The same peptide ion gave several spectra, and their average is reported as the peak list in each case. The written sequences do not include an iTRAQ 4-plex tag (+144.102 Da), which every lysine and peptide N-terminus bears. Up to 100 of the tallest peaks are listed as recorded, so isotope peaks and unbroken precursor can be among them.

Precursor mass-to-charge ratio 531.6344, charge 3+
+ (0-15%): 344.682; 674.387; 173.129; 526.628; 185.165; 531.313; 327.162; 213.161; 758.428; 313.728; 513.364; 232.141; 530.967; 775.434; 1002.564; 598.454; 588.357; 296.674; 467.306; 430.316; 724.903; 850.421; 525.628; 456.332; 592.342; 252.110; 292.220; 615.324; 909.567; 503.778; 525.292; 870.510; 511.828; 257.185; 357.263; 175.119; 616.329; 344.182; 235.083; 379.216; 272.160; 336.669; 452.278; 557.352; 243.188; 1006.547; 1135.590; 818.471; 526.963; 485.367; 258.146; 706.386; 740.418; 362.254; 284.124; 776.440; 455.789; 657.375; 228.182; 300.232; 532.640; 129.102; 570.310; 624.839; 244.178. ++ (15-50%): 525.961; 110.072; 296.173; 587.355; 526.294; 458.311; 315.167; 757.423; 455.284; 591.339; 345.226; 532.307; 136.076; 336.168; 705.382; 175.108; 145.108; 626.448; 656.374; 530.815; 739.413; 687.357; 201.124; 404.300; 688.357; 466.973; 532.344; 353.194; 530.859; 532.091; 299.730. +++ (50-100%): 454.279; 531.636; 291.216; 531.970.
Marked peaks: [(291.216, "y1+ +K"), (454.279, "y2+ +Y"), (591.339, "y3+ +H"), (296.173, "y3++"), (705.382, "y4+ +N"), (353.194, "y4++"), (818.471, "y5+ +L"), (1006.547, "y7+ +ST"), (503.778, "y7++"), (1135.590, "y8+ +E"), (624.839, "y9++ +I"), (232.141, "b1+ +S"), (345.226, "b2+ +L"), (458.311, "b3+ +I"), (587.355, "b4+ +E"), (674.387, "b5+ +S"), (775.434, "b6+ +T"), (1002.564, "b8+ +LN"), (570.310, "b9++ +H"), (344.682, "y4-NH3++"), (656.374, "b5-H2O+"), (757.423, "b6-H2O+"), (870.510, "b7-H2O+"), (430.316, "a3+"), (525.628, "prec-H2O+++"), (525.961, "prec-NH3+++"), (531.636, "prec+++"), (252.110, "NH internal"), (110.072, "immonium H"), (136.076, "immonium Y"), (145.108, "tag ion"), (292.220, "y1+ 13C"), (296.674, "y3++ 13C"), (455.284, "y2+ 13C"), (526.294, "prec-NH3+++ 13C"), (526.628, "prec-NH3+++ 13C2"), (526.963, "prec-NH3+++ 13C3"), (531.970, "prec+++ 13C"), (532.307, "prec+++ 13C2"), (532.640, "prec+++ 13C3"), (588.357, "b4+ 13C"), (592.342, "y3+ 13C"), (657.375, "b5-H2O+ 13C"), (706.386, "y4+ 13C"), (758.428, "b6-H2O+ 13C"), (776.440, "b6+ 13C")]
Top hit: SLIESTLNHYK
How sure: confident, 99%
Monoisotopic mass: 1591.8813 Da

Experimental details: Species: Plasmodium falciparum. MS2 fragmentation method: HCD.